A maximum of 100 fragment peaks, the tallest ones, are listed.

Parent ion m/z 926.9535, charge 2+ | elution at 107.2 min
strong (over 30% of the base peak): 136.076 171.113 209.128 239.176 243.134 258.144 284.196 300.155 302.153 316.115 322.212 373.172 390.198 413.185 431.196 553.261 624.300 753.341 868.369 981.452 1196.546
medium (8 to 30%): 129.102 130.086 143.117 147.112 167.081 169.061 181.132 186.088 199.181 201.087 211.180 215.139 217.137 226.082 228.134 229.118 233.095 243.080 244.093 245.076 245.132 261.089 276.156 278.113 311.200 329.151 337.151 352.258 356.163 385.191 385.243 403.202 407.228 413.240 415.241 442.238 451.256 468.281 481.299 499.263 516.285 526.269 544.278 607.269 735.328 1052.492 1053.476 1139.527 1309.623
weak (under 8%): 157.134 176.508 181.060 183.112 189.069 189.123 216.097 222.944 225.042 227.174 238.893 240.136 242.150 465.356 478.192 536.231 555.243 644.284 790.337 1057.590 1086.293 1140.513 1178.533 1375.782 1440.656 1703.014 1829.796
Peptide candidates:
1. GLIEMIGSAIDEAYNEK, 99%
Chemical formula: C80H129N19O29S
Mass error: +0.0 ppm
Intensity explained: 72%
Cleavages seen: 15 of 16
Source protein: Phosphoglucomutase (pgcA, A0A0B6AJ53)
Residues: 198-214
Organism: Priestia megaterium
Observed mass: 1851.892 Da
Fragment ions: 129.102 = y1-H2O; 130.086 = y1-NH3; 136.076 = imm. Y; 143.117 = a2; 147.112 = y1; 171.113 = b2; 199.181 = internal LI-CO; 201.087 = internal EA; 215.139 = internal IE-CO; 216.097 = internal GSA; 217.137 = internal MI-CO; 226.082 = internal NE-H2O; 227.174 = internal LI; 229.118 = internal ID; 233.095 = internal EM-CO; 243.080 = internal EM-H2O; 243.134 = internal IE; 244.093 = internal NE; 245.076 = internal DE; 245.132 = internal MI; 258.144 = y2-H2O; 261.089 = internal EM; 276.156 = y2; 278.113 = internal YN; 284.196 = b3; 300.155 = internal AID; 302.153 = internal MIG; 316.115 = internal DEA; 373.172 = y3-NH3; 385.243 = a4; 390.198 = y3; 413.240 = b4; 431.196 = internal EMIG; 478.192 = internal EAYN; 516.285 = a5; 526.269 = b5-H2O; 536.231 = y4-NH3; 544.278 = b5; 553.261 = y4; 607.269 = y5-NH3; 624.300 = y5; 735.328 = y6-H2O; 753.341 = y6; 868.369 = y7; 981.452 = y8; 1052.492 = y9; 1139.527 = y10; 1178.533 = y11-H2O; 1196.546 = y11; 1309.623 = y12; 1440.656 = y13

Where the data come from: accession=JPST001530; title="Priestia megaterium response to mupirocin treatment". The sample derives from Priestia megaterium NBRC 15308 = ATCC 14581. Proteomic analysis of Priestia megaterium cells on a Q Exactive mass spectrometer. Recorded for this sample: strain: NBRC 15308 (ATCC 14581). Proteins were digested with trypsin. Analysis was carried out on Q Exactive.